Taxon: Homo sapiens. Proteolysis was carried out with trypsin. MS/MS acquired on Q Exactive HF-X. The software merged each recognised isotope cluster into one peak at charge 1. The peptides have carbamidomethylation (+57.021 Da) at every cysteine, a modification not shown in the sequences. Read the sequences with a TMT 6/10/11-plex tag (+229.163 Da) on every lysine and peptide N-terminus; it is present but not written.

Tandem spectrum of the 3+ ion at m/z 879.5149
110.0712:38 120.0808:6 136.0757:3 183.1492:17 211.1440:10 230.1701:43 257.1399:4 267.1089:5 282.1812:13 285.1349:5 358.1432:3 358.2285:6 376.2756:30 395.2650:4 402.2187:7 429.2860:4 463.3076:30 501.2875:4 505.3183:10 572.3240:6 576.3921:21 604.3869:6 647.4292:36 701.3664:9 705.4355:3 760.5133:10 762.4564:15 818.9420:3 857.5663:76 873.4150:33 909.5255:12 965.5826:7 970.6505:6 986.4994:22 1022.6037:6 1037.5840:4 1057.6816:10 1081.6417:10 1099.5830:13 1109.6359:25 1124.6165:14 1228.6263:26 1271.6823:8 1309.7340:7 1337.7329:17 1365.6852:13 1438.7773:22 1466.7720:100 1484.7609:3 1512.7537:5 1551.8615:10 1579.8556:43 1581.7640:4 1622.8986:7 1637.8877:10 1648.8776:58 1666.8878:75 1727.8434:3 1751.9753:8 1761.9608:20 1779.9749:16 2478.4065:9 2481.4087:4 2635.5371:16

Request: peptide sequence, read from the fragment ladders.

The precursor, m/z 879.5149 with charge state 3+, has neutral mass 2635.523 Da.

The y series goes from the C-terminus, and its starting value is water plus a proton (19.018):
y1 376.2756: +357.2578 = K(+229.16)
y2 463.3076: +87.0320 = S
y3 576.3921: +113.0845 = L/I
y4 647.4292: +71.0371 = A
y5 760.5133: +113.0841 = L/I
y6 857.5663: +97.0530 = P
y7 970.6505: +113.0842 = L/I
y8 1057.6816: +87.0311 = S
Mass difference, last y ion to MH+: 1578.85 = a gap that this step does not resolve

b ladder from the N-terminus, baseline proton = 1.007:
b1 358.2285: +357.2212 = Q with the terminal +229.16
b(n) 965.5826: +607.3541 = a gap that this step does not resolve
b(n) 1022.6037: +57.0211 = G
b(n) 1109.6359: +87.0322 = S
b(n) 1337.7329: +228.0970 = perhaps D + L/I, or E + V, or M + P, or N + N (order unknown)
b(n) 1466.7720: +129.0391 = E
b(n) 1579.8556: +113.0836 = L/I
b(n) 1666.8878: +87.0322 = S
b(n) 1779.9749: +113.0871 = L/I

Sequence with mass gaps: Q{607.3541}GS{228.0970}ELSLPLALSK. Leu and Ile weigh the same, so both are written L.

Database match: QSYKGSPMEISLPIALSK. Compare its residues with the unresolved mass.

607.3541 = SYK(+229.16) (calculated 607.353)
228.0970 = PM (calculated 228.093)
Its calculated mass is 2635.523 Da, and the precursor gives 2635.523.

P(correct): 99%
Assigned peaks:
y1: 376.2756
y2: 463.3076
y3: 576.3921
y4: 647.4292
y5: 760.5133
y6: 857.5663
y6^2: 429.2860
y7: 970.6505
y8: 1057.6816
b1: 358.2285
b4: 965.5826
b5: 1022.6037
b6: 1109.6359
b8: 1337.7329
b9: 1466.7720
b10: 1579.8556
b11: 1666.8878
b12: 1779.9749
b11-H2O: 1648.8776
b12-H2O: 1761.9608
a6: 1081.6417
a8: 1309.7340
a9: 1438.7773
a10: 1551.8615
a12: 1751.9753
int LP-CO: 183.1492
int LP: 211.1440
int PIA: 282.1812
int PME: 358.1432
int LPIA: 395.2650
imm. Y: 136.0757
intact tag: 230.1701